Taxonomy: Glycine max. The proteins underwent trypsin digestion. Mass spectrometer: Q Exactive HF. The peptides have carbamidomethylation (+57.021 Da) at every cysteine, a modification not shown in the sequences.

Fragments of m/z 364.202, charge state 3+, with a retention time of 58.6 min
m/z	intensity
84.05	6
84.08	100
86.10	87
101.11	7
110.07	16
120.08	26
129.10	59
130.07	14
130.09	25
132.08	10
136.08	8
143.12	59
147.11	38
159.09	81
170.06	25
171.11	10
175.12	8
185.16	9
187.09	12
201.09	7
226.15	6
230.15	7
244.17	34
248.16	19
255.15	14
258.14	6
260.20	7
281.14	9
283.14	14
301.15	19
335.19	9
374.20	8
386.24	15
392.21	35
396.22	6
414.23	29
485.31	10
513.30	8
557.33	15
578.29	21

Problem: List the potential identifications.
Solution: KGDLVWGSTK
Estimated confidence: secure

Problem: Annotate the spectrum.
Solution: 84.08 imm K-NH3 | 86.10 imm L/I | 129.10 y1-H2O | 147.11 y1 | 392.21 y4 | 414.23 b4 | 130.09 y1-NH3 | 578.29 y5 | 301.15 b3 | 248.16 y2 | 386.24 a4 | 283.14 b3-H2O | 485.31 a5 | 281.14 y5-NH3++ | 335.19 y3 | 374.20 y4-H2O | 513.30 b5 | 101.11 a1 | 230.15 y2-H2O | 396.22 b4-H2O